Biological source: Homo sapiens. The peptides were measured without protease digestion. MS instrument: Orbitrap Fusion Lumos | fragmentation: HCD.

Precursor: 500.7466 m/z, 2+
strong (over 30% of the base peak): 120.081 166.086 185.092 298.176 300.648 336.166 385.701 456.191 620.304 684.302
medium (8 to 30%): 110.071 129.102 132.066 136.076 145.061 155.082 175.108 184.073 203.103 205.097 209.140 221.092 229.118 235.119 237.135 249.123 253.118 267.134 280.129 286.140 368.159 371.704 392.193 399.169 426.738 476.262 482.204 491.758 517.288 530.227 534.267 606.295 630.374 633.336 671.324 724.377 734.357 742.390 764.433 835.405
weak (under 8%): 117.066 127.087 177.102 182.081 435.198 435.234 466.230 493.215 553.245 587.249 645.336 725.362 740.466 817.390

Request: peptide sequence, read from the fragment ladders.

Precursor m/z 500.7466 at 2+ works out to 999.479 Da neutral mass.

y-ion ladder, read starting at the C-terminus, from H2O plus a proton (19.018):
y1 166.086: +147.068 = F
y2 267.134: +101.048 = T
y ion 645.336: +378.202 = residues left unassigned
y ion 742.390: +97.054 = P
Remaining mass between the last y ion and MH+: 258.10 = perhaps E + E

b series from the N-terminal end, starting value H+ (1.007):
b2 145.061: +144.054 = a gap (could be G + S, in either order)
b ion 493.215: +348.154 = residues left unassigned
b ion 606.295: +113.080 = L/I
b ion 734.357: +128.062 = Q
b ion 835.405: +101.048 = T
Delta mass, final b ion to full peptide (MH+ minus water): 147.07 = F

The complement of y 742.390 lies 114.04 from b 145.061: N
The complement of y 645.336 lies 137.06 from b 493.215: H

Together the steps give <144.054>NPHLQTF, with each open stretch written as its mass. L is written for L/I.

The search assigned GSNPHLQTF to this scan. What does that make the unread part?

Gap 144.054 -> GS (144.053)
Total: 999.477 Da calculated, 999.479 Da from the precursor.

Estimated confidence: very high
Fragment ions: 110.071 [Imm-H] | 117.066 [a2] | 120.081 [Imm-F] | 145.061 [b2] | 166.086 [y1] | 249.123 [y2-H2O] | 267.134 [y2] | 476.262 [internal PHLQ] | 493.215 [b5] | 606.295 [b6] | 645.336 [y5] | 724.377 [y6-H2O] | 725.362 [y6-NH3] | 734.357 [b7] | 742.390 [y6] | 817.390 [b8-H2O] | 835.405 [b8]